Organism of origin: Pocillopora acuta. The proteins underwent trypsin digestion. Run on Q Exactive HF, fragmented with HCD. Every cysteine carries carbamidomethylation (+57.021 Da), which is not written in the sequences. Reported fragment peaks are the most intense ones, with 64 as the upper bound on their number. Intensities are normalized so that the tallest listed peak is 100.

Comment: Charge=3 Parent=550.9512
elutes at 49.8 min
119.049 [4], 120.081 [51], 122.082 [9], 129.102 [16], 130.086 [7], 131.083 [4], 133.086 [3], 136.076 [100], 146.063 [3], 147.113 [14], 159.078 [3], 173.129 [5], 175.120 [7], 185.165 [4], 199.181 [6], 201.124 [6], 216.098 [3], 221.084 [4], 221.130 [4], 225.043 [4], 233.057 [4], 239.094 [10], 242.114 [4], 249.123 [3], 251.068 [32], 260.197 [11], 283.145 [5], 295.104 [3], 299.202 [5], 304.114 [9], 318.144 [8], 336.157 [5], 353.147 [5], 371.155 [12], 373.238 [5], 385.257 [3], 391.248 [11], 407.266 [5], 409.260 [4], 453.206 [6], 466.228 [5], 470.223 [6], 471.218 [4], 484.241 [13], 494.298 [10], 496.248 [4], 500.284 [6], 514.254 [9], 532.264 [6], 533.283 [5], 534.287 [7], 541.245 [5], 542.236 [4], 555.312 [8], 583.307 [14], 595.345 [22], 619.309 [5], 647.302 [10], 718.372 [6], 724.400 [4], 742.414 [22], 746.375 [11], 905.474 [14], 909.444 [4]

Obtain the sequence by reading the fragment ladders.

The precursor m/z of 550.9512 at charge 3+ translates to a neutral mass of 1649.832 Da.

y series read C-terminus first; origin at water plus a proton (19.018):
y1 147.113: +128.095 = K
y2 260.197: +113.084 = L/I
y3 407.266: +147.069 = F
y4 494.298: +87.032 = S
y5 595.345: +101.047 = T
y6 742.414: +147.069 = F
y7 905.474: +163.060 = Y
Last y -> MH+ (whole peptide): 745.37 = residues not identified by this step

b ladder as read from the N-terminus, with a proton (1.007) as the base:
b 470.223: +469.216 = residues not identified by this step
b 583.307: +113.084 = L/I
b 746.375: +163.068 = Y
b 909.444: +163.069 = Y

Putting the steps together: [469.216 Da]LYYFTSFLK. This is not a full sequence. Mass does not tell L from I, so L stands for either.

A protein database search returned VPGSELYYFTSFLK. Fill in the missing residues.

469.216 Da is VPGSE, whose residues add up to 469.217.
Its calculated mass is 1649.834 Da, and the precursor gives 1649.832.

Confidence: confident
Explained peaks: F immonium = 120.081, y_1-H2O = 129.102, y_1-NH3 = 130.086, Y immonium = 136.076, y_1 = 147.113, int FT-CO = 221.130, int PGS = 242.114, int FT = 249.123, y_2 = 260.197, int FTS-H2O = 318.144, int FTS = 336.157, int PGSE = 371.155, y_3 = 407.266, b_5 = 470.223, int PGSEL = 484.241, y_4 = 494.298, a_6 = 555.312, b_6 = 583.307, y_5 = 595.345, int PGSELY = 647.302, a_7 = 718.372, y_6-H2O = 724.400, y_6 = 742.414, b_7 = 746.375, y_7 = 905.474, b_8 = 909.444